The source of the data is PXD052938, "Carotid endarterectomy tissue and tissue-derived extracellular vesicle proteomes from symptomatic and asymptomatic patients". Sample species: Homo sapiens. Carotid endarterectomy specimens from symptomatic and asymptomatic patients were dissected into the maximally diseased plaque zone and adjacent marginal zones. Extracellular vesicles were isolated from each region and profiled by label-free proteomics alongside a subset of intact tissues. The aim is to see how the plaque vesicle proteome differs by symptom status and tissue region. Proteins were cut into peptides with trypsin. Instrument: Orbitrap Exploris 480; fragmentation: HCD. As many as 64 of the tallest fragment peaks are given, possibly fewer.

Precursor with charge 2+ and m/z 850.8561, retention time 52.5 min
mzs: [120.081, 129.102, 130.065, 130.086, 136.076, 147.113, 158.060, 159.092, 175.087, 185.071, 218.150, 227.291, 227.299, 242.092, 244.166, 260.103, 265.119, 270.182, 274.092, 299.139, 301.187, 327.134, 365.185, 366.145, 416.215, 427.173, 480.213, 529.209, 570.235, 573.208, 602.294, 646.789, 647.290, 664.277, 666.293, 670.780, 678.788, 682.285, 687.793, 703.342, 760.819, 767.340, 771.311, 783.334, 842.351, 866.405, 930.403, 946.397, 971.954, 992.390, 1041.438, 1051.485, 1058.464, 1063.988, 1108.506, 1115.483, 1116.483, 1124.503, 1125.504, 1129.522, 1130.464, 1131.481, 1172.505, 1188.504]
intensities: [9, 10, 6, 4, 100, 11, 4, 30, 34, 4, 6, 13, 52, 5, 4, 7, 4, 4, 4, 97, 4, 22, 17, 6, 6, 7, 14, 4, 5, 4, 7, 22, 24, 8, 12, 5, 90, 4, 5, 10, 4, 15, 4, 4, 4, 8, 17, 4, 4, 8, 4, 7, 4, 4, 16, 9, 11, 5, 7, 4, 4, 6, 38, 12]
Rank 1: YYW[Oxidation]GGQYTWDM[Oxidation]AK - moderate
Neutral mass: 1699.698 Da
Interpreted peaks: 129.102 = y1-H2O, 130.086 = y1-NH3, 136.076 = Y immonium, 147.113 = y1, 159.092 = W immonium, 218.150 = y2, 260.103 = internal W[Oxidation]G, 265.119 = internal YT, 299.139 = a2, 301.187 = y3-CH4SO, 327.134 = b2, 365.185 = y3, 366.145 = internal YW[Oxidation], 416.215 = y4-CH4SO, 480.213 = y4, 529.209 = b3, 602.294 = y5-CH4SO, 666.293 = y5, 678.788 = y11-H2O++, 687.793 = y11++, 703.342 = y6-CH4SO, 760.819 = y12-NH3++, 767.340 = y6, 771.311 = b6, 842.351 = precursor-NH3++, 866.405 = y7-CH4SO, 930.403 = y7, 1041.438 = y8-NH3, 1051.485 = y9-CH4SO, 1058.464 = y8, 1108.506 = y10-CH4SO, 1115.483 = y9, 1116.483 = y9 isotope, 1172.505 = y10